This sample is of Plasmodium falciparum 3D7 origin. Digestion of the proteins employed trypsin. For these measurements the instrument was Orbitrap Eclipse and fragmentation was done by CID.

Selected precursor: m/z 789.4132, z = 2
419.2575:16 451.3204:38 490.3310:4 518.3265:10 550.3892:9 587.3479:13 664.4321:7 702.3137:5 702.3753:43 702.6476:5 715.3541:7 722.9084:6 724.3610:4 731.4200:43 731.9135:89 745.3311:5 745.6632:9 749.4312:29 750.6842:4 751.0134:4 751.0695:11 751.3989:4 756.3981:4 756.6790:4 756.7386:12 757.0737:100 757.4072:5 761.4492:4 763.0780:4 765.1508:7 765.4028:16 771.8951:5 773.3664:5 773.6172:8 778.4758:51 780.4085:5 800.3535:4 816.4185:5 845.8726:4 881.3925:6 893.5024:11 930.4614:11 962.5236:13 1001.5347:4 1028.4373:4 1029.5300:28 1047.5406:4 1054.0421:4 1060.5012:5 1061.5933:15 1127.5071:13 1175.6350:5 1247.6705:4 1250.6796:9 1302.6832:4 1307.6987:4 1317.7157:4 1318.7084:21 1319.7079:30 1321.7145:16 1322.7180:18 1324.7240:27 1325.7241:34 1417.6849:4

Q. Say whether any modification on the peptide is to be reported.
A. Yes. Present: a TMTpro tag on the N-terminus, phosphorylation on S3 and a TMTpro tag on K8.

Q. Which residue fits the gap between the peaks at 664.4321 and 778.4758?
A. The residue mass of asparagine (N) is 114.0429, which matches the gap of 114.0437.

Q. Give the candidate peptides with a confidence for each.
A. [+304.2071]-NVS[+79.9663]DNNVK[+304.2071] (confidence 99%)

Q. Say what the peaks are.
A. {"b1": 419.26, "y1": 451.32, "a2": 490.33, "b2": 518.33, "y2": 550.39, "b3-H3PO4": 587.35, "y3": 664.43, "b4-H3PO4": 702.38, "y4-NH3": 761.45, "y4": 778.48, "precursor-H2O²⁺": 780.41, "b4": 800.35, "b5-H3PO4": 816.42, "y5": 893.50, "b6-H3PO4": 930.46, "y6-H3PO4": 962.52, "b6": 1028.44, "b7-H3PO4": 1029.53, "y6": 1060.50, "y7-H3PO4": 1061.59, "b7": 1127.51}

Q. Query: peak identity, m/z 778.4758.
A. The ion at m/z 778.4758 is y4, corresponding to the last 4 residues (NNVK), charge 1+.

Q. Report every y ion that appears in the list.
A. y1, y2, y3, y4, y5 and y6.